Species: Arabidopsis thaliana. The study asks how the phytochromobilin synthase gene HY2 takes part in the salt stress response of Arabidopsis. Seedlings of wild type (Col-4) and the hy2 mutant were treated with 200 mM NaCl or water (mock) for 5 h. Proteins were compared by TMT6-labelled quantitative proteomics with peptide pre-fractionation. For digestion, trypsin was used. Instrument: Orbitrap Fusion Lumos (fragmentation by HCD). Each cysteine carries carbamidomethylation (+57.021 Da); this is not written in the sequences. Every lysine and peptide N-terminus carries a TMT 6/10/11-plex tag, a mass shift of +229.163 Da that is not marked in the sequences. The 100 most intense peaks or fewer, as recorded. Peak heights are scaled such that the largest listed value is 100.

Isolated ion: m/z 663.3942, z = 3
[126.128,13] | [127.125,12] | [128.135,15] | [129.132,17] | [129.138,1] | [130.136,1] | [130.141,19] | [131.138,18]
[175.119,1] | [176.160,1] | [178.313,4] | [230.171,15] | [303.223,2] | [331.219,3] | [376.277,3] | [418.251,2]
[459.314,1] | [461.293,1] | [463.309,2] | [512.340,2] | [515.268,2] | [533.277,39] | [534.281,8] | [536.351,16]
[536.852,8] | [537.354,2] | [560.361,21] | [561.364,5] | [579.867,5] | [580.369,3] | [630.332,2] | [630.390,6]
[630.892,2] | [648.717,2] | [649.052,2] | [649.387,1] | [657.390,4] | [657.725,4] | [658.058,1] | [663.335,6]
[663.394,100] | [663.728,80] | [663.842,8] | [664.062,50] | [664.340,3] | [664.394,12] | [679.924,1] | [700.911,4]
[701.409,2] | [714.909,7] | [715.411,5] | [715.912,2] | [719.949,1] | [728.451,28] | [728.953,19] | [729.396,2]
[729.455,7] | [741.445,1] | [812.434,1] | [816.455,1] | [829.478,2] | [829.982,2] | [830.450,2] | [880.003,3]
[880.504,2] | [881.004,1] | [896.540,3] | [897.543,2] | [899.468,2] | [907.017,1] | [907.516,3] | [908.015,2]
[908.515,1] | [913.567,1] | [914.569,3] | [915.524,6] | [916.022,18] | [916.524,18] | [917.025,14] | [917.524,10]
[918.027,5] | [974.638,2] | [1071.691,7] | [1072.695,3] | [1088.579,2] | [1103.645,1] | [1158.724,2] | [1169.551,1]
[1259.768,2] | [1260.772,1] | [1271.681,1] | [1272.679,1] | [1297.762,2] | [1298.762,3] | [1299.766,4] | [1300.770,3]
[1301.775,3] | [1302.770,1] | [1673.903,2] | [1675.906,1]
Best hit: TSDPVTSPGKPSK
Conf.: 0.99
Mods: only the fixed ones
Molecular formula: C79[13C]12H153N18[15N]3O27
Intensity explained: 79%
Cleavages seen: 12 of 12
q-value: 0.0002
Order not fixed by the main ion series: none
What each peak is:
tag reporter	126.128
tag reporter	127.125
tag reporter	128.135
tag reporter	129.132
tag reporter	129.138
tag reporter	130.136
tag reporter	130.141
tag reporter	131.138
whole tag	230.171
a_1	303.223
b_1	331.219
y_1	376.277
b_2	418.251
y_4(2+)	459.314
y_2	463.309
int. PGK	512.340
b_3-H2O	515.268
b_3	533.277
b_3 isotope	534.281
y_6(2+)	536.351
y_6(2+) isotope	536.852
y_6(2+) 2nd isotope	537.354
y_3	560.361
y_3 isotope	561.364
y_7(2+)	579.867
y_7(2+) isotope	580.369
b_4	630.332
y_8(2+)	630.390
y_8(2+) isotope	630.892
precursor-H2O(3+)	657.390
precursor-H2O(3+) isotope	657.725
precursor-H2O(3+) 2nd isotope	658.058
precursor(3+)	663.394
precursor(3+) isotope	663.728
precursor(3+) 2nd isotope	664.062
precursor(3+) 3rd isotope	664.394
y_9(2+)	679.924
a_5	701.409
b_10(2+)	714.909
b_10(2+) isotope	715.411
b_10(2+) 2nd isotope	715.912
y_10(2+)	728.451
y_10(2+) isotope	728.953
b_5	729.396
y_10(2+) 2nd isotope	729.455
b_6-H2O	812.434
y_12(2+)	829.478
y_12(2+) isotope	829.982
b_6	830.450
b_7-H2O	899.468
y_5	974.638
y_6	1071.691
y_6 isotope	1072.695
y_7	1158.724
y_8	1259.768
y_8 isotope	1260.772